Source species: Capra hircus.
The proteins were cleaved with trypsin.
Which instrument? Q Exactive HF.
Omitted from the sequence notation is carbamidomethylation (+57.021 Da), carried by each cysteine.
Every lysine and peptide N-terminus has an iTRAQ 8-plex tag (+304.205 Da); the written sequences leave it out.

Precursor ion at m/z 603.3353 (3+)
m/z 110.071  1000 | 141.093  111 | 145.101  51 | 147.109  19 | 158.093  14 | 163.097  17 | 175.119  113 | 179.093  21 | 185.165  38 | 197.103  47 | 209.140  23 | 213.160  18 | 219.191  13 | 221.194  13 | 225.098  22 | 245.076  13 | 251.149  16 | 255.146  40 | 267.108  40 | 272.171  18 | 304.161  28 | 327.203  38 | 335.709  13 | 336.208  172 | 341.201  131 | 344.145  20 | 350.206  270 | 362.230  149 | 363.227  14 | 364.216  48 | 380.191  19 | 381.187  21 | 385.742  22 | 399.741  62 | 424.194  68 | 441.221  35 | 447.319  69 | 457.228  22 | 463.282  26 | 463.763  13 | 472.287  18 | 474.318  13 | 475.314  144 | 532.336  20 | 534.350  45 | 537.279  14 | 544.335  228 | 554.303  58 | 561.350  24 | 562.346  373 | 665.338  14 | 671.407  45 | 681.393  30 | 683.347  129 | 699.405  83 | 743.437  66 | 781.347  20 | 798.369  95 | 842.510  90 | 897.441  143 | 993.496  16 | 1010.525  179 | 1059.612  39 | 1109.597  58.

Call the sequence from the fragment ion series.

Given a precursor m/z of 603.3353 and a charge of 3+, the neutral mass equals 1806.984 Da.

y ladder as read from the C-terminus, with water plus a proton (19.018) as the base:
y1 175.119: +156.101 = R
y2 304.161: +129.042 = E
y3 441.221: +137.060 = H
y4 554.303: +113.082 = L/I
y5 683.347: +129.044 = E
y6 798.369: +115.022 = D
y7 897.441: +99.072 = V
y8 1010.525: +113.084 = L/I
y9 1109.597: +99.072 = V
From the last y ion to the intact peptide (MH+): 698.39 = residues left unassigned

b ladder, read from the N-terminal end, beginning with a proton (1.007):
b1 362.230: +361.223 = G with the terminal +304.21
b2 475.314: +113.084 = L/I
b3 562.346: +87.032 = S
b4 699.405: +137.059 = H

Matched peptide: GISHVIVDEIHER. Calculated mass: 1806.990 Da. The masses do not tell L from I, so that choice is not read from the ladders.

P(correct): 99%
Interpreted peaks: immonium H 110.071 | y1-NH3 158.093 | y1 175.119 | internal-VI-CO 185.165 | internal-SH-CO 197.103 | internal-VI 213.160 | internal-SH 225.098 | internal-DE 245.076 | internal-IH 251.149 | internal-HE 267.108 | y2 304.161 | b4-H2O++ 341.201 | internal-VDE 344.145 | b4++ 350.206 | b1 362.230 | internal-EIH 380.191 | b5++ 399.741 | y3-NH3 424.194 | y3 441.221 | a2 447.319 | internal-IVDE 457.228 | b2 475.314 | a3 534.350 | y4-NH3 537.279 | b3-H2O 544.335 | y4 554.303 | b3 562.346 | y5-H2O 665.338 | b4-H2O 681.393 | y5 683.347 | b4 699.405 | y6-NH3 781.347 | y6 798.369 | y7 897.441 | y8-NH3 993.496 | y8 1010.525 | y9 1109.597